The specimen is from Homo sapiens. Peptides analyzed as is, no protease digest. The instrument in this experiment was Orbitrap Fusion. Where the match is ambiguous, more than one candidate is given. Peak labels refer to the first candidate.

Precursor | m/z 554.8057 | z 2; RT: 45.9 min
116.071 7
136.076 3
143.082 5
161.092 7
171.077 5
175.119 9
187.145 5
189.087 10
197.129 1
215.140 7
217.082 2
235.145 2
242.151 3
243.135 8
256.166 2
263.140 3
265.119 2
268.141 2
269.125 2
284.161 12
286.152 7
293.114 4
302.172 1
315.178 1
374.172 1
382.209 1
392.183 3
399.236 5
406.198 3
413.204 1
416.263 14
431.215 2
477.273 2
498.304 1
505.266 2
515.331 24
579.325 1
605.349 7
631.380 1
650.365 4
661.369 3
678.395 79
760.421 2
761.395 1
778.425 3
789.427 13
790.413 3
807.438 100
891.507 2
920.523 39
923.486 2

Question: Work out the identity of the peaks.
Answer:
y1+ +R: 175.12
y3+ +IQ: 416.26
y4+ +V: 515.33
y5+ +Y: 678.40
y6+ +E: 807.44
y7+ +I: 920.52
b2+ +ST: 189.09
b3+ +I: 302.17
b4+ +E: 431.22
y2-NH3+: 286.15
y3-NH3+: 399.24
y4-NH3+: 498.30
y5-NH3+: 661.37
y6-H2O+: 789.43
y6-NH3+: 790.41
b2-H2O+: 171.08
b3-H2O+: 284.16
b4-H2O+: 413.20
a2+: 161.09
int. TI-CO: 187.15
int. TI-H2O: 197.13
int. TI: 215.14
int. YV-CO: 235.15
int. IQ: 242.15
int. IE: 243.14
int. YV: 263.14
int. EY-CO: 265.12
int. EY: 293.11
int. EYV-H2O: 374.17
int. EYV: 392.18
int. IEY: 406.20
int. IEYV: 505.27
imm(Y): 136.08

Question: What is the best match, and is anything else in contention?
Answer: STIEYVIQR
Assignment confidence: 99%